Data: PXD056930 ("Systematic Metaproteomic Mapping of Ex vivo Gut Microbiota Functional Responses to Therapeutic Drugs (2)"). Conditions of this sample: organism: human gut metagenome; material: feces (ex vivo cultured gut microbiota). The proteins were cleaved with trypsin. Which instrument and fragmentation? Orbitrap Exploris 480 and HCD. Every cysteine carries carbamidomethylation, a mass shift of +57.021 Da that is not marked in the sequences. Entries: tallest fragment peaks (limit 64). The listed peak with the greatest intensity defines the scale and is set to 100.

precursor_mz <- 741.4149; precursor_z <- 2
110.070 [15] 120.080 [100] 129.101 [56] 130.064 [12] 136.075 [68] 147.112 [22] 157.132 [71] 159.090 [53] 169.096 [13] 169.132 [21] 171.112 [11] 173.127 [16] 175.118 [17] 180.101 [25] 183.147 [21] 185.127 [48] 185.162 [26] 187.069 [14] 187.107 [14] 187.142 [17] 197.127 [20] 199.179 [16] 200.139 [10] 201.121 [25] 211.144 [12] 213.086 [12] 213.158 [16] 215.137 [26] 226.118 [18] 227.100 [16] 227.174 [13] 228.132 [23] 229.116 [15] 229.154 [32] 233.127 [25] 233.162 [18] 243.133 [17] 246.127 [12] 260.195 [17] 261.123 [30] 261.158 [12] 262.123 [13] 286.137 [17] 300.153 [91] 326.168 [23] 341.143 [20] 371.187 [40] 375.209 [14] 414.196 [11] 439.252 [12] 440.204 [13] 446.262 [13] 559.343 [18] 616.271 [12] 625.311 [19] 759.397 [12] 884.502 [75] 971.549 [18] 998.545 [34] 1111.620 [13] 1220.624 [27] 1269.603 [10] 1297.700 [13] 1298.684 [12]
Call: ALN(+0.98)ALNPEVLADLK, probability 99%
Modified residues: deamidation on N3; Elemental formula: C66H112N16O22; Monoisotopic mass: 1480.8137 Da; Matched intensity: 39%; Order not fixed by the main ion series: A1-L2, P7-V9, A11-D12
Fragment annotation: 300.153 = b3, 884.502 = y8, 157.132 = a2, 129.101 = y1-H2O, 185.127 = b2, 371.187 = b4, 998.545 = y9, 326.168 = int. PEV, 147.112 = y1, 341.143 = int. NPE, 625.311 = int. PEVLAD, 559.343 = y5, 260.195 = y2, 446.262 = y4, 1111.620 = y10, 1297.700 = y12, 439.252 = int. PEVL, 414.196 = int. N(+0.98)ALN